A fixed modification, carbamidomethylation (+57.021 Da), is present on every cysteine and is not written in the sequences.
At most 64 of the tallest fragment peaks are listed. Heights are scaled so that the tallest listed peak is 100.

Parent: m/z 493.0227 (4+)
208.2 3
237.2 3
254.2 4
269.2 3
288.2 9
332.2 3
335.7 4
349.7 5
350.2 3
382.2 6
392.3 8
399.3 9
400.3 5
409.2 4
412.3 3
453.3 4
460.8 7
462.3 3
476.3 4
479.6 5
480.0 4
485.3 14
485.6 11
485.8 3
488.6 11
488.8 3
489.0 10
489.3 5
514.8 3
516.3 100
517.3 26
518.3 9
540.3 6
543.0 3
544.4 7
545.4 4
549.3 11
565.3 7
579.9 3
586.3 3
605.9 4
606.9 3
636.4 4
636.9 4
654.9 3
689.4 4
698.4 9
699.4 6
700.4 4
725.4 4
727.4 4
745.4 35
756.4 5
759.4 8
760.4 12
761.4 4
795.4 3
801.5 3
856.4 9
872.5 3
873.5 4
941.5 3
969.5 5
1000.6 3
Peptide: RNKPSDLGTKLQDPRIM
Confidence: 0.99
Other candidates: none found
Share of listed intensity explained: 45% | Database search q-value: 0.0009 | From protein: Stress-induced-phosphoprotein 1 (STIP1, P31948) | Position in protein: 160-176 | Termini: one end was not made by the enzyme | Order taken from the database: R1-K3, P4-D6, G8-T9, Q12-D13, P14-M17
Interpreted peaks: 516.3 y4, 759.4 y6, 872.5 y7, 1000.6 y8, 579.9 y10^2, 636.4 y11^2, 399.3 b3, 698.4 b6, 969.5 b9, 485.3 b9^2, 549.3 b10^2, 382.2 b3-NH3, 565.3 b5-H2O, 488.6 prec-H2O^4, 517.3 y4+i

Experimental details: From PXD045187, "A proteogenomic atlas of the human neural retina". The analysed material came from Homo sapiens. Sample conditions: material: neural retina; clinical group: healthy (no visual impairment). The digesting enzyme was chymotrypsin. The experiment used timsTOF Pro 2 as its mass spectrometer. Fragment m/z values are accurate only to about 0.5.